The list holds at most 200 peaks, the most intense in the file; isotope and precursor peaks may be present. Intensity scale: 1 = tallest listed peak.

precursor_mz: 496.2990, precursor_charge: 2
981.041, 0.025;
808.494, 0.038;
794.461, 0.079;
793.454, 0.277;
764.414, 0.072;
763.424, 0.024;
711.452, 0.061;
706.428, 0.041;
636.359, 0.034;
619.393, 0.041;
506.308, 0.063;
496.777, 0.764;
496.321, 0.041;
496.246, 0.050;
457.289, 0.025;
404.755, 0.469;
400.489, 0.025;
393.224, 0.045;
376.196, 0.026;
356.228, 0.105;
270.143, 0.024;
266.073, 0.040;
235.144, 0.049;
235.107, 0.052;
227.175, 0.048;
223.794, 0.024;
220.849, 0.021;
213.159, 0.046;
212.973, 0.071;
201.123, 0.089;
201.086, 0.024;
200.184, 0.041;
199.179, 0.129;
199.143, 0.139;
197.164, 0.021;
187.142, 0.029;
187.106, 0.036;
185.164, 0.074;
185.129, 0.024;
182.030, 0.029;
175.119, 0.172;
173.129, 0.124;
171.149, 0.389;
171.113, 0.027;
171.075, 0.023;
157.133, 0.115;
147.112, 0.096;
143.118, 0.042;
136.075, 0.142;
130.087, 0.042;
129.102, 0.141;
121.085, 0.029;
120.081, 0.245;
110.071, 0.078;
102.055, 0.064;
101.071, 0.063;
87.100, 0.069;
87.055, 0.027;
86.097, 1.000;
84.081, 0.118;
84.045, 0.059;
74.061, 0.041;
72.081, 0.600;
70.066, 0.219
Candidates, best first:
1. VVSSILAFR [near certain, 99%]
Calculated monoisotopic mass: 990.5862 Da
Mass error: -2.8 ppm
Explained intensity: 53%
Backbone bonds with an ion: 6 of 8
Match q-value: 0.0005
Species: Bos taurus
Precursor neutral mass: 990.583 Da
Residues whose order the peaks leave open: A7-F8
Fragment annotation:
| m/z | ion |
|---|---|
| 72.081 | immonium V |
| 86.097 | immonium L/I |
| 87.100 | immonium L/I+i |
| 120.081 | immonium F |
| 121.085 | immonium F+i |
| 157.133 | int(LA-CO) |
| 171.149 | a2 |
| 173.129 | int(SI-CO) |
| 175.119 | y1 |
| 185.129 | int(LA) |
| 187.106 | int(VS) |
| 199.143 | b2 |
| 199.179 | int(IL-CO) |
| 200.184 | int(IL-CO)+i |
| 201.123 | int(SI) |
| 227.175 | int(IL) |
| 376.196 | y3-NH3 |
| 393.224 | y3 |
| 506.308 | y4 |
| 619.393 | y5 |
| 706.428 | y6 |
| 793.454 | y7 |
| 794.461 | y7+i |

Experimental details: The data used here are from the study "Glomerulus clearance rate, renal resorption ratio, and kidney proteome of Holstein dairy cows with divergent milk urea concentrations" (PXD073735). organism=Bos taurus. Sample details: strain: German Holstein; material: kidney cortex and medulla; medium: total mixed ration, 15% crude protein. Digested with trypsin. Acquisition instrument: Q Exactive HF.